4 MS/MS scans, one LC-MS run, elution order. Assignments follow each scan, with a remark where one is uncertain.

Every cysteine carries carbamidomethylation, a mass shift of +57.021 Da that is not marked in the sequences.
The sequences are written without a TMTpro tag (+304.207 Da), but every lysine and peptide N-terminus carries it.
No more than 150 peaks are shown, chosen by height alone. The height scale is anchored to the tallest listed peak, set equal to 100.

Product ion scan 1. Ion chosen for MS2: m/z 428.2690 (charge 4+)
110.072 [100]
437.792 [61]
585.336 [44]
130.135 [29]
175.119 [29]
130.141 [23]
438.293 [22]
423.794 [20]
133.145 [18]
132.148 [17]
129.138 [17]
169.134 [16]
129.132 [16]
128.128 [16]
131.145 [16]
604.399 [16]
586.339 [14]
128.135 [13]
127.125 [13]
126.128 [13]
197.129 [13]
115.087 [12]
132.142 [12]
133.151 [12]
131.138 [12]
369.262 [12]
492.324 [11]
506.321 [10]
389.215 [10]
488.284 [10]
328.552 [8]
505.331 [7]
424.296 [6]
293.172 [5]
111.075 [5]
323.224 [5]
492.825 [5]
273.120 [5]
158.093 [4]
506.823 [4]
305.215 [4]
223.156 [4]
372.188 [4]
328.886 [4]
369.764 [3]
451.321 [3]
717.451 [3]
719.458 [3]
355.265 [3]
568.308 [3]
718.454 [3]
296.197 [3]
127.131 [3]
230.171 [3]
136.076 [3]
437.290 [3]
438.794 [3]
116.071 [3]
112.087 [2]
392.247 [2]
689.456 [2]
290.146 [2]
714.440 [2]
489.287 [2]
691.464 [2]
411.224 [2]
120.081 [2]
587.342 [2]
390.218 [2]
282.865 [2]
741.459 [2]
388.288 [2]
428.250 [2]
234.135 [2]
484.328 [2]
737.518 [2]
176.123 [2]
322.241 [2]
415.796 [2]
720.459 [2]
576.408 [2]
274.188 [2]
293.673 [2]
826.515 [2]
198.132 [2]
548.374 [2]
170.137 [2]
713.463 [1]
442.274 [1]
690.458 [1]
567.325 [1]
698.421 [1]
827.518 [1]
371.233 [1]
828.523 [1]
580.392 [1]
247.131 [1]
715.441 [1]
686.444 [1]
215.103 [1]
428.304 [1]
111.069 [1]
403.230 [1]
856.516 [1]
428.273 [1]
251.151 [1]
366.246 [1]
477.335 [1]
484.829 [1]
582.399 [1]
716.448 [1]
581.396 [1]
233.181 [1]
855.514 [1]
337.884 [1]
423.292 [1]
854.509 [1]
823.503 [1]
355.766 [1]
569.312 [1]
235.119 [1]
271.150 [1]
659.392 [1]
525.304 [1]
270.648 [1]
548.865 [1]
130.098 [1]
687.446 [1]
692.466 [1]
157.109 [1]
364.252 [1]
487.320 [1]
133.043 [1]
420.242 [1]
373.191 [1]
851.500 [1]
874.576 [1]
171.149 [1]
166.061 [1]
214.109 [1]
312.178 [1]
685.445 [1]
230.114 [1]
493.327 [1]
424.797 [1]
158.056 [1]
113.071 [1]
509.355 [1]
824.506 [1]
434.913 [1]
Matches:
1. KHHIPVVDR selected as M+1: 99%
Modified residues: only the fixed ones; Protein match: Ribosome biogenesis protein BMS1 homolog (BMS1, Q14692); Protein's organism: Homo sapiens; Precursor neutral mass: 1709.047 Da (M+1 peak)
Ions assigned:
m/z 110.072: imm. H
m/z 437.792: b2^2
m/z 585.336: y5
m/z 130.135: reporter ion
m/z 175.119: y1
m/z 130.141: reporter ion
m/z 438.293: b2^2+i
m/z 133.145: reporter ion
m/z 132.148: reporter ion
m/z 129.138: reporter ion
m/z 169.134: internal PV-CO
m/z 129.132: reporter ion
m/z 128.128: reporter ion
m/z 131.145: reporter ion
m/z 586.339: y5+i
m/z 128.135: reporter ion
m/z 127.125: reporter ion
m/z 126.128: reporter ion
m/z 197.129: internal PV
m/z 132.142: reporter ion
m/z 133.151: reporter ion
m/z 131.138: reporter ion
m/z 369.262: b1^2
m/z 506.321: b3^2
m/z 389.215: y3
m/z 488.284: y4
m/z 293.172: y5^2
m/z 111.075: imm. H+i
m/z 273.120: y2-NH3
m/z 158.093: y1-NH3
m/z 506.823: b3^2+i
m/z 305.215: whole tag
m/z 223.156: internal HI-CO
m/z 372.188: y3-NH3
m/z 369.764: b1^2+i
m/z 568.308: y5-NH3
m/z 296.197: internal PVV
m/z 127.131: reporter ion
m/z 438.794: b2^2+2i
m/z 112.087: imm. R-NH3
m/z 290.146: y2
m/z 489.287: y4+i
m/z 411.224: internal PVVD
m/z 587.342: y5+2i
m/z 390.218: y3+i
m/z 737.518: b1
m/z 176.123: y1+i
m/z 293.673: y5^2+i
m/z 198.132: internal PV+i
m/z 170.137: internal PV-CO+i
m/z 567.325: y5-H2O
m/z 698.421: y6
m/z 215.103: internal VD
m/z 251.151: internal HI
m/z 337.884: b3^3
m/z 569.312: y5-NH3+i
m/z 157.109: y1-H2O
m/z 373.191: y3-NH3+i
m/z 874.576: b2

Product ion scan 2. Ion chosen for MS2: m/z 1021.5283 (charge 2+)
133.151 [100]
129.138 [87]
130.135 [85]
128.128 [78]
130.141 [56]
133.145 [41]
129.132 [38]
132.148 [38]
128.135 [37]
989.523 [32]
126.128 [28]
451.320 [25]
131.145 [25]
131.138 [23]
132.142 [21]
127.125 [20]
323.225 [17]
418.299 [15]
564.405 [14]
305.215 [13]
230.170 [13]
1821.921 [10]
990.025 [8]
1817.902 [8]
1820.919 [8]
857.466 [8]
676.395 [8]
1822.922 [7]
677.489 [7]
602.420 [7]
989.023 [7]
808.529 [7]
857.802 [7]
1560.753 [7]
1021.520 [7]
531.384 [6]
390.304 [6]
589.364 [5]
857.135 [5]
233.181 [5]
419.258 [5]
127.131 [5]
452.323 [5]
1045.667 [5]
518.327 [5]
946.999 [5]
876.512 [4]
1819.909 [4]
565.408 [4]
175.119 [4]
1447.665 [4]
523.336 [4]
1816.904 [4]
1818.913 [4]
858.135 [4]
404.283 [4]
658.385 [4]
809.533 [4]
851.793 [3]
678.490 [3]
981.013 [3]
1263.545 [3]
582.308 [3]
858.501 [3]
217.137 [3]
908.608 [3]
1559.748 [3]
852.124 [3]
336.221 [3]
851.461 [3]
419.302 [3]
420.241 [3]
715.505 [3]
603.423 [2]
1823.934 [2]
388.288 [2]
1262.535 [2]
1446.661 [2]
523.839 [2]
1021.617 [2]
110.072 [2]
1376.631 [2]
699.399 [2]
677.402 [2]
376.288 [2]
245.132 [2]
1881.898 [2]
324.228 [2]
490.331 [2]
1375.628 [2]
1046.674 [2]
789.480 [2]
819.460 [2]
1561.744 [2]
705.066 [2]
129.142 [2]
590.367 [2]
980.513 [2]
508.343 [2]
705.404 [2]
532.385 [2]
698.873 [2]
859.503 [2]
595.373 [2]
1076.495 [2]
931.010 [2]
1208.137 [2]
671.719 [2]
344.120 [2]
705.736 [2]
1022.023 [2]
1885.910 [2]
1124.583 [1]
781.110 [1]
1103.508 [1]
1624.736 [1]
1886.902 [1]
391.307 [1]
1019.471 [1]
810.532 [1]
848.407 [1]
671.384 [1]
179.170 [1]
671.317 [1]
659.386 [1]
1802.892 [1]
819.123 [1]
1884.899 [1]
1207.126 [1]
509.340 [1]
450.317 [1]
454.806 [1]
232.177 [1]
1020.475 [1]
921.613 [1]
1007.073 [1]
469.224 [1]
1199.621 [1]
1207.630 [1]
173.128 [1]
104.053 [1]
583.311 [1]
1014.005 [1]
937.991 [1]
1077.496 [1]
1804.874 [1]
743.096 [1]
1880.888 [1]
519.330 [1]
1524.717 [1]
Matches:
1. ILALCM[+15.9949]GNHELYMR selected as M+1: 80%
2. something else: 20%
Precursor neutral mass: 2041.042 Da (M+1 peak)
Ions assigned:
m/z 133.151: reporter ion
m/z 129.138: reporter ion
m/z 130.135: reporter ion
m/z 128.128: reporter ion
m/z 130.141: reporter ion
m/z 133.145: reporter ion
m/z 129.132: reporter ion
m/z 132.148: reporter ion
m/z 128.135: reporter ion
m/z 989.523: p-CH4SO^2+i
m/z 126.128: reporter ion
m/z 131.145: reporter ion
m/z 131.138: reporter ion
m/z 132.142: reporter ion
m/z 127.125: reporter ion
m/z 418.299: b1
m/z 305.215: whole tag
m/z 990.025: p-CH4SO^2+2i
m/z 602.420: b3
m/z 989.023: p-CH4SO^2
m/z 1560.753: y13-CH4SO+i
m/z 531.384: b2
m/z 390.304: a1
m/z 127.131: reporter ion
m/z 175.119: y1
m/z 1447.665: y12-CH4SO+i
m/z 1263.545: y10-CH4SO+i
m/z 582.308: y4
m/z 1559.748: y13-CH4SO
m/z 419.302: b1+i
m/z 715.505: b4
m/z 603.423: b3+i
m/z 1262.535: y10-CH4SO
m/z 1446.661: y12-CH4SO
m/z 110.072: imm. H
m/z 1376.631: y11-CH4SO+i
m/z 1375.628: y11-CH4SO
m/z 1561.744: y13-CH4SO+2i
m/z 129.142: reporter ion
m/z 532.385: b2+i
m/z 391.307: a1+i
m/z 1019.471: y8
m/z 848.407: y6
m/z 1020.475: y8+i
m/z 469.224: y3
m/z 104.053: imm. M
m/z 583.311: y4+i

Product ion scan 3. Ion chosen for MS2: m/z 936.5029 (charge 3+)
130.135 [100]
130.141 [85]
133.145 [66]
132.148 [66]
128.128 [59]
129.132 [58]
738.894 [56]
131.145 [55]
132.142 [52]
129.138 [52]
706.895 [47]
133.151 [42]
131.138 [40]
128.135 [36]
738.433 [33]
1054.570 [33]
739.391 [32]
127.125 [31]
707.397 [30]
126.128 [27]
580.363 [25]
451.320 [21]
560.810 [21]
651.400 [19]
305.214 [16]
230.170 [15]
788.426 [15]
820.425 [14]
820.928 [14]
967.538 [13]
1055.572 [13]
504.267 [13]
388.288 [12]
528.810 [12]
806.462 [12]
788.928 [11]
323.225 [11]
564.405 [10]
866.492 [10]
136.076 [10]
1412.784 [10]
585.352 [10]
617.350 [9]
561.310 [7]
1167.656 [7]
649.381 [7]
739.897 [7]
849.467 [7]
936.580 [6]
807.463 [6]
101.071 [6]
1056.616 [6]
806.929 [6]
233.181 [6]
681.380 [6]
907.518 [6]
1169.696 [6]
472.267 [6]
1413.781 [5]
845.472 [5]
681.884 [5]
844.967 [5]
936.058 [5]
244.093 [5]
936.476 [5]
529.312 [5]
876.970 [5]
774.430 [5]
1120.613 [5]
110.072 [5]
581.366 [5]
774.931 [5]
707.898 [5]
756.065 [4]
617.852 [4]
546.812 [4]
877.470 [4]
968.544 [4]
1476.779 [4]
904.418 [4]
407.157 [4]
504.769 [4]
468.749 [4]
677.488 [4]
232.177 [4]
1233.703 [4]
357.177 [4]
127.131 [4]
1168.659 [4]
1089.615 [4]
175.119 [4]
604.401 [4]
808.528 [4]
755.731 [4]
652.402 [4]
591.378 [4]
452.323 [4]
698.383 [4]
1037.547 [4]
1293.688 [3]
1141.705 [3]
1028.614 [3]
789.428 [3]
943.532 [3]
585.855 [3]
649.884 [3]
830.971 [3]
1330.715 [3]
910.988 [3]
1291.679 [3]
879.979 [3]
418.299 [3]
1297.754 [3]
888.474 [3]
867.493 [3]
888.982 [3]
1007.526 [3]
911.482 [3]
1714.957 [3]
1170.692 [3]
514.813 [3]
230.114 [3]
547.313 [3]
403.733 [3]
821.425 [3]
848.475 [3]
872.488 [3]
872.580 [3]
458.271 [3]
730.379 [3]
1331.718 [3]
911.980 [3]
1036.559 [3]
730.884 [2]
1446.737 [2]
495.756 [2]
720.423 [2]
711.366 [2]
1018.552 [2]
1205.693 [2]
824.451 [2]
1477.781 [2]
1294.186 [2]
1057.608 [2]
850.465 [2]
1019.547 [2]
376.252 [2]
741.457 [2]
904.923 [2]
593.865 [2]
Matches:
1. RM[+15.9949]EAQALLQDYISTQSAKE selected as M+1: 99%
Modified residues: oxidation on M2; Protein match: Alanyl-tRNA editing protein Aarsd1 (AARSD1, Q9BTE6); Protein's organism: Homo sapiens; Precursor neutral mass: 2806.487 Da (M+1 peak)
Ions assigned:
m/z 130.135: reporter ion
m/z 130.141: reporter ion
m/z 133.145: reporter ion
m/z 132.148: reporter ion
m/z 128.128: reporter ion
m/z 129.132: reporter ion
m/z 738.894: b10^2
m/z 131.145: reporter ion
m/z 132.142: reporter ion
m/z 129.138: reporter ion
m/z 133.151: reporter ion
m/z 131.138: reporter ion
m/z 128.135: reporter ion
m/z 738.433: y4
m/z 1054.570: y7
m/z 739.391: b10^2+i
m/z 127.125: reporter ion
m/z 126.128: reporter ion
m/z 580.363: y2
m/z 560.810: b7^2
m/z 651.400: y3
m/z 305.214: whole tag
m/z 820.425: b11^2
m/z 820.928: b11^2+i
m/z 967.538: y6
m/z 1055.572: y7+i
m/z 504.267: b6^2
m/z 866.492: y5
m/z 136.076: imm. Y
m/z 1412.784: b10-CH4SO
m/z 617.350: b8^2
m/z 561.310: b7^2+i
m/z 1167.656: y8
m/z 739.897: b10^2+2i
m/z 849.467: y5-NH3
m/z 101.071: imm. Q
m/z 1056.616: b7-CH4SO
m/z 681.380: b9^2
m/z 1169.696: b8-CH4SO
m/z 1413.781: b10-CH4SO+i
m/z 681.884: b9^2+i
m/z 244.093: internal QD
m/z 876.970: b12^2
m/z 1120.613: b7
m/z 581.366: y2+i
m/z 617.852: b8^2+i
m/z 877.470: b12^2+i
m/z 968.544: y6+i
m/z 1476.779: b10
m/z 407.157: internal QDY
m/z 504.769: b6^2+i
m/z 468.749: b5^2
m/z 1233.703: b8
m/z 357.177: internal LQD
m/z 127.131: reporter ion
m/z 1168.659: y8+i
m/z 652.402: y3+i
m/z 591.378: internal SAK
m/z 1037.547: y7-NH3
m/z 943.532: b6-CH4SO
m/z 1330.715: y9
m/z 1297.754: b9-CH4SO
m/z 867.493: y5+i
m/z 1007.526: b6
m/z 1170.692: b8-CH4SO+i
m/z 230.114: internal TQ
m/z 821.425: b11^2+2i
m/z 848.475: y5-H2O
m/z 872.488: b5-CH4SO
m/z 730.379: b10-NH3^2
m/z 1331.718: y9+i
m/z 1036.559: y7-H2O
m/z 730.884: b10-NH3^2+i
m/z 495.756: b6-NH3^2
m/z 720.423: y4-H2O
m/z 1205.693: a8
m/z 1477.781: b10+i
m/z 850.465: y5-NH3+i

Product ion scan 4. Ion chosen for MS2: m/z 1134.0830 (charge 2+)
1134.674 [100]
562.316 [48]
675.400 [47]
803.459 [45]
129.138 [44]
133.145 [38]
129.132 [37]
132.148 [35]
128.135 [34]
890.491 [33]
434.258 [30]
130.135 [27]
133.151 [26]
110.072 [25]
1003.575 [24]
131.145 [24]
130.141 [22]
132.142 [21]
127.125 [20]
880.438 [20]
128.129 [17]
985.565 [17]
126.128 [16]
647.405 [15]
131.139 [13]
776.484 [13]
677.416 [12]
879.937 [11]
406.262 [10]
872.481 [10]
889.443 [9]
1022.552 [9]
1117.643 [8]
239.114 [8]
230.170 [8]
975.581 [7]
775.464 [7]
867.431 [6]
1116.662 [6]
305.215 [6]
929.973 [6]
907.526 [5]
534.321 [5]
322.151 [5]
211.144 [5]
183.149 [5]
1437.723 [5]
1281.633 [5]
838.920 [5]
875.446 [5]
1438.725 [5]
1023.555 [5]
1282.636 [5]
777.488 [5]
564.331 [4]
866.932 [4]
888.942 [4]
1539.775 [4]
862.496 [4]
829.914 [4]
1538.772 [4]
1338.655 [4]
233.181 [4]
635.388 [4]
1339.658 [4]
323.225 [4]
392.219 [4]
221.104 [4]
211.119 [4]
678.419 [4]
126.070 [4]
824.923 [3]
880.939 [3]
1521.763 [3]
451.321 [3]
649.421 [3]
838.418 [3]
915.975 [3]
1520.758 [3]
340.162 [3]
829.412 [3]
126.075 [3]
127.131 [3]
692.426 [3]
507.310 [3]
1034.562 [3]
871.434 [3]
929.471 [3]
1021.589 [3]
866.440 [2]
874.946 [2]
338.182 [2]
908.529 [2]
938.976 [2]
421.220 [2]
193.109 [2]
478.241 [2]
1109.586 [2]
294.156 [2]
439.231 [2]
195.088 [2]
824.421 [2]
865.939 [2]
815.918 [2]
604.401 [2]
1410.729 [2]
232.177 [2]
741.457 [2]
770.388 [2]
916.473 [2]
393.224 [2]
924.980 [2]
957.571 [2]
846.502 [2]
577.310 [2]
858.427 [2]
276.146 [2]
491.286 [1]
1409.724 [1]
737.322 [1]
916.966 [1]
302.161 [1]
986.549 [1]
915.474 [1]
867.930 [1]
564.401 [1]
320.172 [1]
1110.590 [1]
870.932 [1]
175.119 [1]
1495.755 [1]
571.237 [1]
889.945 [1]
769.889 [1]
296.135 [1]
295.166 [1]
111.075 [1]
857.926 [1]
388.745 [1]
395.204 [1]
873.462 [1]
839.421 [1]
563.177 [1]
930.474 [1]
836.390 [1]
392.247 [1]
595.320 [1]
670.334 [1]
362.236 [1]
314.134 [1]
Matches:
1. TTGIVMDSGDGVTHTVPIY: 99%
Modified residues: only the fixed ones; Precursor error: +1.7 ppm; Precursor neutral mass: 2266.151 Da
Ions assigned:
m/z 129.138: reporter ion
m/z 133.145: reporter ion
m/z 129.132: reporter ion
m/z 132.148: reporter ion
m/z 128.135: reporter ion
m/z 130.135: reporter ion
m/z 133.151: reporter ion
m/z 110.072: imm. H
m/z 131.145: reporter ion
m/z 130.141: reporter ion
m/z 132.142: reporter ion
m/z 127.125: reporter ion
m/z 880.438: b15-H2O^2+i
m/z 128.129: reporter ion
m/z 126.128: reporter ion
m/z 131.139: reporter ion
m/z 776.484: b5
m/z 677.416: b4
m/z 879.937: b15-H2O^2
m/z 406.262: b1
m/z 889.443: b15^2+i
m/z 1022.552: b7
m/z 305.215: whole tag
m/z 929.973: b16-H2O^2+i
m/z 907.526: b6
m/z 322.151: internal THT-H2O
m/z 1437.723: b12
m/z 1281.633: b10
m/z 838.920: b14^2+i
m/z 1438.725: b12+i
m/z 1023.555: b7+i
m/z 1282.636: b10+i
m/z 777.488: b5+i
m/z 564.331: b3
m/z 888.942: b15^2
m/z 1539.775: b13+i
m/z 829.914: b14-H2O^2+i
m/z 1538.772: b13
m/z 1338.655: b11
m/z 1339.658: b11+i
m/z 392.219: y3
m/z 678.419: b4+i
m/z 880.939: b15-H2O^2+2i
m/z 1521.763: b13-H2O+i
m/z 649.421: a4
m/z 838.418: b14^2
m/z 1520.758: b13-H2O
m/z 340.162: internal THT
m/z 829.412: b14-H2O^2
m/z 127.131: reporter ion
m/z 507.310: b2
m/z 929.471: b16-H2O^2
m/z 338.182: internal VTH
m/z 908.529: b6+i
m/z 1109.586: b8
m/z 439.231: internal VTHT
m/z 1410.729: a12+i
m/z 393.224: y3+i
m/z 491.286: y4
m/z 1409.724: a12
m/z 320.172: internal VTH-H2O
m/z 1110.590: b8+i
m/z 889.945: b15^2+2i
m/z 295.166: y2
m/z 111.075: imm. H+i
m/z 395.204: internal GVTH
m/z 839.421: b14^2+2i
m/z 930.474: b16-H2O^2+2i

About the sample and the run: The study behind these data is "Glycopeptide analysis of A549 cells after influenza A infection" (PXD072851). Host proteins cross-linked to influenza A haemagglutinin were knocked down by siRNA in A549 cells, and the effect on the host proteome and on haemagglutinin glycosylation after infection was measured. Full proteome and glycopeptide-enriched samples were TMT-labelled, pooled and pre-fractionated before LC-MS/MS; these runs are full-proteome fractions of one TMT set. Experimental condition: organism: Homo sapiens; influenza A virus; strain: A549; material: cells; fraction: F13. The proteins were cleaved with trypsin. Acquired with HCD fragmentation.